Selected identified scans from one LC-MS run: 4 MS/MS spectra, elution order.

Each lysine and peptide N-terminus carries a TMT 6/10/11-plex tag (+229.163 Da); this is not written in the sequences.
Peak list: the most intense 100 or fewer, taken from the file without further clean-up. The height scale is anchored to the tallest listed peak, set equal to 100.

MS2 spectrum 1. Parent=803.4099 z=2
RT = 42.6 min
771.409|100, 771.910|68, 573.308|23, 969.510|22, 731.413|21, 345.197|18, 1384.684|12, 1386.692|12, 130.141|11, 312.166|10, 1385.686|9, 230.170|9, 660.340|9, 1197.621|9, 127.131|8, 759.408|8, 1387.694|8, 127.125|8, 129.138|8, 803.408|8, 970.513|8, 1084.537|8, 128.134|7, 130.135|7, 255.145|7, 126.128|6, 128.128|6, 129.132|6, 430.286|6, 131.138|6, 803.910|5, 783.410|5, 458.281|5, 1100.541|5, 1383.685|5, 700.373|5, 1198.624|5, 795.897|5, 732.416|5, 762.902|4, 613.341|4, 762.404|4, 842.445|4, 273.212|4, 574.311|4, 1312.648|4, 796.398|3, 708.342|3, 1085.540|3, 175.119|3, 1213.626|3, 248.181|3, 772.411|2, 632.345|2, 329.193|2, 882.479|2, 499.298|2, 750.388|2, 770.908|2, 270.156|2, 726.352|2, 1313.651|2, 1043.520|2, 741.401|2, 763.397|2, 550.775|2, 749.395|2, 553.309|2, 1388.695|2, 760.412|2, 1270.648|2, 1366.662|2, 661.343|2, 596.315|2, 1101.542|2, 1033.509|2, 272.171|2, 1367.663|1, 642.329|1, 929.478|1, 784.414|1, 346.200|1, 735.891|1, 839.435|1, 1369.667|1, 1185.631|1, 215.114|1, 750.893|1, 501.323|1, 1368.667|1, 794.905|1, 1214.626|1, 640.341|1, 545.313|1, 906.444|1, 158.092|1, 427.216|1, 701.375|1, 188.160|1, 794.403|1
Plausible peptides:
  DIDSVM[Oxidation]SNGLGPR (near certain, 99%)
Fragment assignments: y1 +R 175.119, y2 +P 272.171, y3 +G 329.193, y5 +GL 499.298, y6 +N 613.341, y7 +S 700.373, y10 +SVM[Oxidation] 1033.509, b1 +D 345.197, b2 +I 458.281, b3 +D 573.308, b4 +S 660.340, b5 +V 759.408, b6 +M[Oxidation] 906.444, y1-NH3 158.092, y2-NH3 255.145, y3-NH3 312.166, y6-NH3 596.315, y8-CH4SO 783.410, y9-CH4SO 882.479, y10-CH4SO 969.510, y11-CH4SO 1084.537, y12-CH4SO 1197.621, b4-H2O 642.329, b5-H2O 741.401, b6-CH4SO 842.445, b7-CH4SO 929.478, b8-CH4SO 1043.520, b9-CH4SO 1100.541, b10-CH4SO 1213.626, b11-CH4SO 1270.648, a2 430.286, a3 545.313, a4 632.345, a5 731.413, parent-CH4SO 2+ 771.409, parent-H2O 2+ 794.403, parent 2+ 803.408, whole tag 230.170, reporter 126.128, reporter 127.125, reporter 127.131, reporter 128.128, reporter 128.134, reporter 129.132, reporter 129.138, reporter 130.135, reporter 130.141, reporter 131.138, b1 iso1 346.200, b3 iso1 574.311, b4 iso1 661.343, y7 iso1 701.375, a5 iso1 732.416, b5 iso1 760.412, parent-CH4SO 2+ iso1 771.910, parent-CH4SO 2+ iso2 772.411, y8-CH4SO iso1 784.414, parent-H2O 2+ iso1 794.905, parent 2+ iso1 803.910, y10-CH4SO iso1 970.513, y11-CH4SO iso1 1085.540, b9-CH4SO iso1 1101.542, y12-CH4SO iso1 1198.624, b10-CH4SO iso1 1214.626

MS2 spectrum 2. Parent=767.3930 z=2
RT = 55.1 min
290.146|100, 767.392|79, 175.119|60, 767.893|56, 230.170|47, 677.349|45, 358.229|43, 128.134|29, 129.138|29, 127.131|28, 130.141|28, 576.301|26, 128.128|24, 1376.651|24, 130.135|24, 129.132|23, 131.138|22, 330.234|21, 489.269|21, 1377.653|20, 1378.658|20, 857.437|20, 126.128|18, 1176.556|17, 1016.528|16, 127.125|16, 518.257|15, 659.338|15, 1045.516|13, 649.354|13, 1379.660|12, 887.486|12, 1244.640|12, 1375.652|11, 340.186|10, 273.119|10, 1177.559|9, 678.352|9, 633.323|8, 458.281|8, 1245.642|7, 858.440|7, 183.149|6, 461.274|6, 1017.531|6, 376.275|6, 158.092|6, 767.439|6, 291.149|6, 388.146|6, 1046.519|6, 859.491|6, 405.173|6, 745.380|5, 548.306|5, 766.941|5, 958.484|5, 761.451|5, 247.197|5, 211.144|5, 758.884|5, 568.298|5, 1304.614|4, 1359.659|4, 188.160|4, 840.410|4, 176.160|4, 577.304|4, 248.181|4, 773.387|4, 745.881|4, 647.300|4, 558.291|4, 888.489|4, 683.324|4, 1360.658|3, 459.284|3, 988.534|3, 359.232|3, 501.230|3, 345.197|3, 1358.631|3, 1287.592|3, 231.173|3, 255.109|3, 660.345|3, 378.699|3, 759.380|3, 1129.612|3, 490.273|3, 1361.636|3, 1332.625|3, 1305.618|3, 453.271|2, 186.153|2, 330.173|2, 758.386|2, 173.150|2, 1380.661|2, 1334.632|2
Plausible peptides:
  QMSTPIELDDR (near certain, 99%)
Fragment assignments: y1 +R 175.119, y2 +D 290.146, y3 +D 405.173, y4 +L 518.257, y5 +E 647.300, y7 +PI 857.437, y8 +T 958.484, y9 +S 1045.516, y10 +M 1176.556, b1 +Q 358.229, b2 +M 489.269, b3 +S 576.301, b4 +T 677.349, b6 +PI 887.486, b7 +E 1016.528, b8 +L 1129.612, b9 +D 1244.640, b10 +D 1359.659, y1-NH3 158.092, y2-NH3 273.119, y3-NH3 388.146, y4-NH3 501.230, y7-NH3 840.410, b3-H2O 558.291, b4-H2O 659.338, a1 330.234, a2 461.274, a3 548.306, a4 649.354, a6 859.491, a7 988.534, parent-H2O 2+ 758.386, parent-NH3 2+ 758.884, parent 2+ 767.392, internal-PI-CO 183.149, internal-PI 211.144, internal-PIE 340.186, internal-PIEL 453.271, internal-PIELD 568.298, internal-PIELDD 683.324, whole tag 230.170, reporter 126.128, reporter 127.125, reporter 127.131, reporter 128.128, reporter 128.134, reporter 129.132, reporter 129.138, reporter 130.135, reporter 130.141, reporter 131.138, whole tag iso1 231.173, y2 iso1 291.149, b1 iso1 359.232, b2 iso1 490.273, b3 iso1 577.304, b4-H2O iso1 660.345, b4 iso1 678.352, parent-NH3 2+ iso1 759.380, parent 2+ iso1 767.893, y7 iso1 858.440, b6 iso1 888.489, b7 iso1 1017.531, y9 iso1 1046.519, y10 iso1 1177.559, b9 iso1 1245.642, b10 iso1 1360.658

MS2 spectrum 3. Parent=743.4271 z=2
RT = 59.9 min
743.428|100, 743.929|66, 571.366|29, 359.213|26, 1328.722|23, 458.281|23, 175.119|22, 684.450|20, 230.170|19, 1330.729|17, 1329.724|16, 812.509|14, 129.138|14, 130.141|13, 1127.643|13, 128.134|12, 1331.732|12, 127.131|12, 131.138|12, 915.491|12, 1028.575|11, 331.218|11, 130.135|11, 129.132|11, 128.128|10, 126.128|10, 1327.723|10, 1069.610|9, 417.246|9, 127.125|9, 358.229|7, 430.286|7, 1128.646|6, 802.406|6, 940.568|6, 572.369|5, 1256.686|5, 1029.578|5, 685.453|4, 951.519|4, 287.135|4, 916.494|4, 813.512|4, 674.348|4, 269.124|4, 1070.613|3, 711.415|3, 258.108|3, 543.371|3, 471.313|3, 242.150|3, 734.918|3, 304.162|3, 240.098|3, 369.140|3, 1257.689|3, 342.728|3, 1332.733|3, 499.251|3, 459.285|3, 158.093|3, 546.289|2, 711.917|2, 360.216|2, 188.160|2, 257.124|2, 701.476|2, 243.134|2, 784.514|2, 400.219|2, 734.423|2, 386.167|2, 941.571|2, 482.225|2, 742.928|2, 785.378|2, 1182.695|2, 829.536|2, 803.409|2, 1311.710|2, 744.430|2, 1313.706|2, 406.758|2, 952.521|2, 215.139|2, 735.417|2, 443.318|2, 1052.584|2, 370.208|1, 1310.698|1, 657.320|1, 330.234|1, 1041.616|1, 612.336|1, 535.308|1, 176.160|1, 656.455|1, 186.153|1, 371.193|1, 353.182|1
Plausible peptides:
  EVILQQEIER (near certain, 99%)
Fragment assignments: y1 +R 175.119, y2 +E 304.162, y3 +I 417.246, y4 +E 546.289, y5 +Q 674.348, y6 +Q 802.406, y7 +L 915.491, y8 +I 1028.575, y9 +V 1127.643, b1 +E 359.213, b2 +V 458.281, b3 +I 571.366, b4 +L 684.450, b5 +Q 812.509, b6 +Q 940.568, b7 +E 1069.610, b8 +I 1182.695, y1-NH3 158.093, y2-NH3 287.135, y3-NH3 400.219, y5-NH3 657.320, y6-NH3 785.378, b7-NH3 1052.584, a1 331.218, a2 430.286, a3 543.371, a4 656.455, a5 784.514, a7 1041.616, parent-H2O 2+ 734.423, parent-NH3 2+ 734.918, parent 2+ 743.428, internal-EI-CO 215.139, internal-QE-H2O 240.098, internal-LQ 242.150, internal-EI 243.134, internal-QQ 257.124, internal-QE 258.108, internal-QEI-H2O 353.182, internal-LQQ 370.208, internal-QEI 371.193, internal-QQE 386.167, internal-LQQE 499.251, whole tag 230.170, reporter 126.128, reporter 127.125, reporter 127.131, reporter 128.128, reporter 128.134, reporter 129.132, reporter 129.138, reporter 130.135, reporter 130.141, reporter 131.138, b1 iso1 360.216, b2 iso1 459.285, b3 iso1 572.369, b4 iso1 685.453, parent-NH3 2+ iso1 735.417, parent 2+ iso1 743.929, parent 2+ iso2 744.430, y6 iso1 803.409, b5 iso1 813.512, y7 iso1 916.494, b6 iso1 941.571, y8 iso1 1029.578, b7 iso1 1070.613, y9 iso1 1128.646

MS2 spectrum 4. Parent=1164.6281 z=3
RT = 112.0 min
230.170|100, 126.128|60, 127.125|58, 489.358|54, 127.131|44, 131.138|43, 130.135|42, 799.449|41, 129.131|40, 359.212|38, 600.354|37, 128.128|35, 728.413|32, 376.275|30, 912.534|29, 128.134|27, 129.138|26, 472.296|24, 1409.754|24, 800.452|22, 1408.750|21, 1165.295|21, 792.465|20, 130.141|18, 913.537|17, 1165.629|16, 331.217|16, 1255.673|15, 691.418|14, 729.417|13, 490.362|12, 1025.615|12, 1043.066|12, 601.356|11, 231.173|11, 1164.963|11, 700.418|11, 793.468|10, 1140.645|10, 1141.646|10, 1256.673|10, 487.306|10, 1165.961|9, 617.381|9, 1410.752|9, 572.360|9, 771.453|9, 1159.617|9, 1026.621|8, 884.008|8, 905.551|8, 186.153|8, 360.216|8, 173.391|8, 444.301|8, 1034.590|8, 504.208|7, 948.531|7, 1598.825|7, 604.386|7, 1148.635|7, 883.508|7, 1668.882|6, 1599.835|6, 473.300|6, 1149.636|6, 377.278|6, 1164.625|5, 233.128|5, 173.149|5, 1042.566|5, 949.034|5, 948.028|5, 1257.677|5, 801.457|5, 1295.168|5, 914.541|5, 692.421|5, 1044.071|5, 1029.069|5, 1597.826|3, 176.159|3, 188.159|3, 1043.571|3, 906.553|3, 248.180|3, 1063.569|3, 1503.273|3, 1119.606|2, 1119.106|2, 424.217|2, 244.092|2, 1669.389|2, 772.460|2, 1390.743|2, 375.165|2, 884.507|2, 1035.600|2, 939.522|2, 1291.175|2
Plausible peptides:
  ELQQALIDDINDEKPYNEITSDIK (near certain, 99%)
Fragment assignments: y1 +K 376.275, y2 +I 489.358, y3 +D 604.386, y4 +S 691.418, y5 +T 792.465, y6 +I 905.551, y7 +E 1034.590, y8 +N 1148.635, y10 +PY 1408.750, y11 2+ +K 883.508, y12 2+ +E 948.028, y15 2+ +IND 1119.106, b1 +E 359.212, b2 +L 472.296, b3 +Q 600.354, b4 +Q 728.413, b5 +A 799.449, b6 +L 912.534, b7 +I 1025.615, b8 +D 1140.645, b9 +D 1255.673, b12 +IND 1597.826, b14 2+ +EK 1042.566, y10-H2O 1390.743, y12-NH3 2+ 939.522, a1 331.217, a2 444.301, a3 572.360, a4 700.418, a5 771.453, parent 3+ 1164.625, internal-NE 244.092, internal-PYN 375.165, internal-EK 487.306, internal-PYNE 504.208, whole tag 230.170, reporter 126.128, reporter 127.125, reporter 127.131, reporter 128.128, reporter 128.134, reporter 129.131, reporter 129.138, reporter 130.135, reporter 130.141, reporter 131.138, whole tag iso1 231.173, b1 iso1 360.216, y1 iso1 377.278, b2 iso1 473.300, y2 iso1 490.362, b3 iso1 601.356, y4 iso1 692.421, b4 iso1 729.417, a5 iso1 772.460, y5 iso1 793.468, b5 iso1 800.452, b5 iso2 801.457, y11 2+ iso1 884.008, y11 2+ iso2 884.507, y6 iso1 906.553, b6 iso1 913.537, b6 iso2 914.541, y12 2+ iso1 948.531, y12 2+ iso2 949.034, b7 iso1 1026.621, y7 iso1 1035.600, b14 2+ iso1 1043.066, b14 2+ iso2 1043.571, b14 2+ iso3 1044.071, y15 2+ iso1 1119.606, b8 iso1 1141.646, y8 iso1 1149.636, parent 3+ iso1 1164.963, parent 3+ iso2 1165.295, parent 3+ iso3 1165.629, b9 iso1 1256.673, b9 iso2 1257.677, y10 iso1 1409.754, y10 iso2 1410.752

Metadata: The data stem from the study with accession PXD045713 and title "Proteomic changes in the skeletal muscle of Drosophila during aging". Taxon: Drosophila melanogaster. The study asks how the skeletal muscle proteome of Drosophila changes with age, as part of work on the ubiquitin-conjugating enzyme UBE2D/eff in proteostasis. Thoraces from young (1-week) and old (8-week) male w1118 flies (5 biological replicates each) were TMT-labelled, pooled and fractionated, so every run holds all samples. Experimental condition: run type: fraction series; strain: w1118; material: thorax (skeletal muscle), male; mixed conditions: age 1 week and 8 weeks; fraction: 7. Proteins were digested with trypsin. Note that the data were acquired on Orbitrap Fusion with HCD fragmentation.